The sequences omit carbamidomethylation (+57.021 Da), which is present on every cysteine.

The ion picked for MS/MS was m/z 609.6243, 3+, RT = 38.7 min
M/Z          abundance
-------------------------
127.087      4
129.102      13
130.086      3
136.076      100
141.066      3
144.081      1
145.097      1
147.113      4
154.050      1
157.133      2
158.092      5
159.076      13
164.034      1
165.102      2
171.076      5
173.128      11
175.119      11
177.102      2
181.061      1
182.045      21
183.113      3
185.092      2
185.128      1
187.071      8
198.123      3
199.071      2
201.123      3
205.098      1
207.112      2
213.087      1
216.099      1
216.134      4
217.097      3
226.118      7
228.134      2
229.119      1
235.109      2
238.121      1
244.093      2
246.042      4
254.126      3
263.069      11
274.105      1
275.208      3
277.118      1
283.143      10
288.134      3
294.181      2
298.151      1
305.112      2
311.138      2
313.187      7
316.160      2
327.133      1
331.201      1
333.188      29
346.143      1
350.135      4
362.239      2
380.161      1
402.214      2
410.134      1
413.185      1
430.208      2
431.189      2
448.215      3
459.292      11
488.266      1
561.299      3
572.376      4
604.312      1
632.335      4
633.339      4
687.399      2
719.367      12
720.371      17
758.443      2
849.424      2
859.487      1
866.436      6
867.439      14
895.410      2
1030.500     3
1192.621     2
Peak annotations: [(147.113, "y1"), (275.208, "y2"), (362.239, "y3"), (459.292, "y4"), (572.376, "y5"), (687.399, "y6"), (758.443, "y7"), (859.487, "y8"), (1192.621, "y11"), (263.069, "b2"), (410.134, "b3"), (129.102, "y1-18"), (130.086, "y1-17"), (199.071, "b2-64")]
Top candidate: DM[+15.9949]FPQGFETADLPSKK
Confidence: 0.90
Mods: oxidation on M2 | Elemental formula: C81H123N19O27S | Monoisotopic mass: 1825.8557 Da | Error: -2.5 ppm | Intensity explained: 13% | Bond coverage: 11 of 15 | Observed mass: 1825.851 Da | Order not fixed by the main ion series: D1-M2, P4-Q5, G6-E8
Likely also present: DAYFSAIDGTR (2+), giving y1 175.119, b2 187.071, y3 333.188, b3 350.135, y4 448.215, y5 561.299, y6 632.335, y7 719.367, y8 866.436

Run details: The sample was digested using trypsin. Note that fragmentation was by HCD.